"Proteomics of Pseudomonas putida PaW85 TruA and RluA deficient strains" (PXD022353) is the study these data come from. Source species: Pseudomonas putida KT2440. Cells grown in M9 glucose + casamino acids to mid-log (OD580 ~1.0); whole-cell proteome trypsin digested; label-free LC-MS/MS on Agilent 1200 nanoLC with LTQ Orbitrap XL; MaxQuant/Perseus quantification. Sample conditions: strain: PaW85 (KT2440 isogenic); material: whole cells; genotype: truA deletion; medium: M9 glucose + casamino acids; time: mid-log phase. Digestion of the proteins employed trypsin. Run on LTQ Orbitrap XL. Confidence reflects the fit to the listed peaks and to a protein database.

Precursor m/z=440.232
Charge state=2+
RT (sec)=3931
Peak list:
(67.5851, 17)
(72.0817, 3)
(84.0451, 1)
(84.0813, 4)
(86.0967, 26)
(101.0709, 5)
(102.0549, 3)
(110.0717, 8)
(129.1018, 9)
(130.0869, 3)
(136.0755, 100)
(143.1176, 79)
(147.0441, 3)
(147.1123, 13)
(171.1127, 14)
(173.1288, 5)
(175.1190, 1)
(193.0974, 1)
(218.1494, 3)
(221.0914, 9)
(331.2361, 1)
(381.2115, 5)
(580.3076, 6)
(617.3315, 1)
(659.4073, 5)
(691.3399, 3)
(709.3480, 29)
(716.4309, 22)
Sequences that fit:
  GIEAQSFK | probable
PTMs: none | Calculated mass: 878.4498 Da | Matched intensity: 52% | Bonds covered: 4 of 7 | From protein: Glycerol-3-phosphate dehydrogenase [NAD(P)+] (gpsA, Q88FC9) | Residues whose order the peaks leave open: G1-I2, A4-Q5, S6-F7
Assigned peaks: 147.1123 = y1+, 381.2115 = y3+, 580.3076 = y5+, 709.3480 = y6+, 171.1127 = b2+, 129.1018 = y1-H2O+, 130.0869 = y1-NH3+, 691.3399 = y6-H2O+, 143.1176 = a2+, 84.0451 = immonium E-H2O, 84.0813 = immonium K-NH3, 86.0967 = immonium L/I, 101.0709 = immonium Q, 102.0549 = immonium E